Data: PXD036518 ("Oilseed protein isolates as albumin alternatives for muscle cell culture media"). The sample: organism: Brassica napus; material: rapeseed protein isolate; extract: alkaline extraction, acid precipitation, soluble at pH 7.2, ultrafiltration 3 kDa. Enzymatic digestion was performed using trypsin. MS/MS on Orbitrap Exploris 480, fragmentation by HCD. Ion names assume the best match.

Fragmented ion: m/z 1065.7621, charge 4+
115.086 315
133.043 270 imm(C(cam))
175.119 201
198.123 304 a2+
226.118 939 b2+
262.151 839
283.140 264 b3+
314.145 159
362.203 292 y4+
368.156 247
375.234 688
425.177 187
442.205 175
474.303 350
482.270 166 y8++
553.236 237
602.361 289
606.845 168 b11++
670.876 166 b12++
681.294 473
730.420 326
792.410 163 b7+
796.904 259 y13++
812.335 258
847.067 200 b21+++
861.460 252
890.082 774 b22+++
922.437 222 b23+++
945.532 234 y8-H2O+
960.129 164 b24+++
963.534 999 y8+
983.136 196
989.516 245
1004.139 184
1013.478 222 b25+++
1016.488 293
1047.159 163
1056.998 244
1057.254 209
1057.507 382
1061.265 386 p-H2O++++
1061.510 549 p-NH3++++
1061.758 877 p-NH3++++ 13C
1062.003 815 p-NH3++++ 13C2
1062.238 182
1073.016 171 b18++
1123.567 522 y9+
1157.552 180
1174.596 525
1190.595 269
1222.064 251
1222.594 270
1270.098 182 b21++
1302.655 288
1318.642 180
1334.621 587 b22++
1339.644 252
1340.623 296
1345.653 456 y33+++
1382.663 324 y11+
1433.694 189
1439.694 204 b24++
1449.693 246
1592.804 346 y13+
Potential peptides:
1. PQGPQQRPPLLQQC[+57.0215]C[+57.0215]NELHQEEPLC[+57.0215]VC[+57.0215]PTLK[+162.0528]GASK (confidence 35%)
2. other (confidence 65%)
Observed mass: 4259.019 Da